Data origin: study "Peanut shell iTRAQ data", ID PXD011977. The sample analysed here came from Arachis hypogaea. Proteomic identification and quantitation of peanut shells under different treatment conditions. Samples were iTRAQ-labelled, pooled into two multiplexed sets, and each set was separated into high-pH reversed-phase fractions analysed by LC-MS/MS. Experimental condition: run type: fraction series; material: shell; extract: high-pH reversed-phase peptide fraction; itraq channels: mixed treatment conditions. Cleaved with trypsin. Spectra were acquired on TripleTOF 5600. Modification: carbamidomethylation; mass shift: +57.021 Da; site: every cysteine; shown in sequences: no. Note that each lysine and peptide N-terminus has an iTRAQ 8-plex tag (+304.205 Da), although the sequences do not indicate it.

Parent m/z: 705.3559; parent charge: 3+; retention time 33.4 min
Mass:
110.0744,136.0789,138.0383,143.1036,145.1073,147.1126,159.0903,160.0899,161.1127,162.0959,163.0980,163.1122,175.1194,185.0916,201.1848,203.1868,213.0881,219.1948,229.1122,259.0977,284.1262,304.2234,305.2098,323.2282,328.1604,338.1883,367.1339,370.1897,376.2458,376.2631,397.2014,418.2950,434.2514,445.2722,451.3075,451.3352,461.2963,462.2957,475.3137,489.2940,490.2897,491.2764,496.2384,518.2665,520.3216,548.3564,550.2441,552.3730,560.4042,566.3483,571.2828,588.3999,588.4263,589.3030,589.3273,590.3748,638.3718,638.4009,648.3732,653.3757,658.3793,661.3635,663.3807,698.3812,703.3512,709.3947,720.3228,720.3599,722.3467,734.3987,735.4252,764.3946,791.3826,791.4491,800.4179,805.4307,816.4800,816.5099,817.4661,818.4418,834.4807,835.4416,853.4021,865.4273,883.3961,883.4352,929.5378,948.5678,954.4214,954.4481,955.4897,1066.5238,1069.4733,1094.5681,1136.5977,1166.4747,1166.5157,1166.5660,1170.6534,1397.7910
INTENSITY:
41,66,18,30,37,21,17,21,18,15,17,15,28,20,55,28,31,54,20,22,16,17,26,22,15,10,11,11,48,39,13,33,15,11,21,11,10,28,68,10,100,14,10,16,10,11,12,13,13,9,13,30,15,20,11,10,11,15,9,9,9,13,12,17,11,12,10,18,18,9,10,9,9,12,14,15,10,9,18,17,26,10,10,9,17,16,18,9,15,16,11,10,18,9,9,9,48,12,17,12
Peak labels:
490.2897	b2
1166.5157	y10
376.2458	b1
175.1194	y1
462.2957	a2
305.2098	cleaved tag
589.3030	y5
1069.4733	y9
720.3599	y6
817.4661	b5-H2O
818.4418	b5-NH3
883.3961	y7
518.2665	y4
954.4481	y8
Candidate peptides:
  ANPFTLPDAYMASQQR 0.99
Mods: only the fixed ones; Chemical formula: C86[13C]7H144N25[15N]O28S; Precursor mass error: -5.2 ppm; Bonds covered: 10 of 15; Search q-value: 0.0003; Precursor neutral mass: 2113.046 Da; Order taken from the database: P3-L6, S13-Q15